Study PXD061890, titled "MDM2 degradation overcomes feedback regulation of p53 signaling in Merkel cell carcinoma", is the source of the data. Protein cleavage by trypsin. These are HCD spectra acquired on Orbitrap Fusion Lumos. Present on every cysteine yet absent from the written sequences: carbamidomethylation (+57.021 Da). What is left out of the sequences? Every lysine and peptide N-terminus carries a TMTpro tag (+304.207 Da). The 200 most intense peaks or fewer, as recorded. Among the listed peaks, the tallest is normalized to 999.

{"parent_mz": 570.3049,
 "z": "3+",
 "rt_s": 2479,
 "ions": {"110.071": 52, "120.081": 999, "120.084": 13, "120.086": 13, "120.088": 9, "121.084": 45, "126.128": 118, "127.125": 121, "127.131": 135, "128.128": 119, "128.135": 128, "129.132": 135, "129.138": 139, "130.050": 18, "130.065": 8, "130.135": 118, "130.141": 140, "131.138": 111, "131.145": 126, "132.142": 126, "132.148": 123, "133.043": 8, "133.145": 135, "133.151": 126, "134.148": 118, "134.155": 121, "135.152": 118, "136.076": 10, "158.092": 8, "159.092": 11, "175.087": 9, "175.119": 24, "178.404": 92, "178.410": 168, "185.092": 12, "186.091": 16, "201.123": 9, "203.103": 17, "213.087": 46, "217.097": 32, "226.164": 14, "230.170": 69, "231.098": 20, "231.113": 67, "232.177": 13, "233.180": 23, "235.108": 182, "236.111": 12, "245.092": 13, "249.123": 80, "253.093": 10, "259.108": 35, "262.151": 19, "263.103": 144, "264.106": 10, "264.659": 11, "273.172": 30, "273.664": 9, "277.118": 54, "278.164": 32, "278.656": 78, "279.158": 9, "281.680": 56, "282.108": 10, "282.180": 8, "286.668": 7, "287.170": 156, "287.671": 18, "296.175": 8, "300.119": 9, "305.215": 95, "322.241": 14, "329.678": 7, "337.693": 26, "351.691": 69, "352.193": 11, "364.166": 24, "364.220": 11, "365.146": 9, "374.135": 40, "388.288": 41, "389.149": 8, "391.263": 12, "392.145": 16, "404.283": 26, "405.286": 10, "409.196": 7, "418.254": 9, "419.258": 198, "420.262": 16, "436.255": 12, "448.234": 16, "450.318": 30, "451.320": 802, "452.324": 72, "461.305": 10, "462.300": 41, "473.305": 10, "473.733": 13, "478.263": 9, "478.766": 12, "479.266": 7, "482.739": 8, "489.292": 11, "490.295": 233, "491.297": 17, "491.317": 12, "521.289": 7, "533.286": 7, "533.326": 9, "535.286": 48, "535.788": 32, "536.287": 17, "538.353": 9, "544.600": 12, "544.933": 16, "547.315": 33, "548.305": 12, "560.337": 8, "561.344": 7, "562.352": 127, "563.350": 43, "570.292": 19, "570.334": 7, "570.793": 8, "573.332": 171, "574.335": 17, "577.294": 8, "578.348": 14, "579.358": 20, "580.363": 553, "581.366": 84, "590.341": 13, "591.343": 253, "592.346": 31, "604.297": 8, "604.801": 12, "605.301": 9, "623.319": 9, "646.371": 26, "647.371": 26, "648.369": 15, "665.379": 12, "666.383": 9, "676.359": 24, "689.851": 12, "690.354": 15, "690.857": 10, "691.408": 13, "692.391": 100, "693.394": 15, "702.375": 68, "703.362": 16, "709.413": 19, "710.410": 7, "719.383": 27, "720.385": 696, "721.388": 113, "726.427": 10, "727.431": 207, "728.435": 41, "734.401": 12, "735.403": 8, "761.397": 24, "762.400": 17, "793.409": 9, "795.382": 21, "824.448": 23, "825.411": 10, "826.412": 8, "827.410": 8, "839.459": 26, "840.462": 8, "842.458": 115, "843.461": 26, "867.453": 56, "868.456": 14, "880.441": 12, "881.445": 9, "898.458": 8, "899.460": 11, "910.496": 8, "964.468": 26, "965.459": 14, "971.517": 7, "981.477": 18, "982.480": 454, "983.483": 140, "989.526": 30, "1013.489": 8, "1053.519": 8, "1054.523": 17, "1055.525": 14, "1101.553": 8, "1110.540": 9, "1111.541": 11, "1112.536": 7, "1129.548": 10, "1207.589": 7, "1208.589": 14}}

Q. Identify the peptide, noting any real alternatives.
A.
* NATEFDFEK | near certain, 99%

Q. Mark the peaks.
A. [(120.081, "Imm-F"), (451.320, "y1"), (720.385, "b4"), (580.363, "y2"), (982.480, "b6"), (591.343, "b3"), (490.295, "b2"), (727.431, "y3"), (419.258, "b1"), (235.108, "int. FD-CO"), (573.332, "b3-H2O"), (263.103, "int. FD"), (130.141, "reporter"), (983.483, "b6 isotope"), (129.138, "reporter"), (133.145, "reporter"), (127.131, "reporter"), (129.132, "reporter"), (128.135, "reporter"), (562.352, "y2-H2O"), (133.151, "reporter"), (131.145, "reporter"), (132.142, "reporter"), (132.148, "reporter"), (127.125, "reporter"), (134.155, "reporter"), (128.128, "reporter"), (134.148, "reporter"), (130.135, "reporter"), (126.128, "reporter"), (135.152, "reporter"), (842.458, "y4"), (721.388, "b4 isotope"), (131.138, "reporter"), (692.391, "a4"), (305.215, "intact tag"), (581.366, "y2 isotope"), (249.123, "int. EF-CO"), (452.324, "y1 isotope"), (702.375, "b4-H2O"), (867.453, "b5"), (281.680, "y2-H2O++"), (277.118, "int. EF"), (213.087, "int. TE-H2O"), (563.350, "y2-H2O isotope"), (462.300, "a2"), (728.435, "y3 isotope"), (374.135, "int. EFD-H2O"), (259.108, "int. EF-H2O"), (592.346, "b3 isotope"), (989.526, "y5"), (839.459, "a5"), (843.461, "y4 isotope"), (964.468, "b6-H2O"), (824.448, "y4-H2O"), (231.098, "int. TE"), (491.297, "b2 isotope"), (203.103, "int. TE-CO"), (574.335, "b3-H2O isotope"), (703.362, "b4-NH3"), (392.145, "int. EFD"), (420.262, "b1 isotope"), (693.394, "a4 isotope"), (965.459, "b6-NH3"), (868.456, "b5 isotope"), (226.164, "y1++"), (391.263, "a1"), (236.111, "int. FD-CO isotope"), (1111.541, "b7-H2O"), (364.220, "y3++"), (1129.548, "b7"), (264.106, "int. FD isotope"), (282.180, "y2-H2O++ isotope"), (840.462, "a5 isotope"), (1101.553, "a7"), (971.517, "y5-H2O"), (1112.536, "b7-H2O isotope")]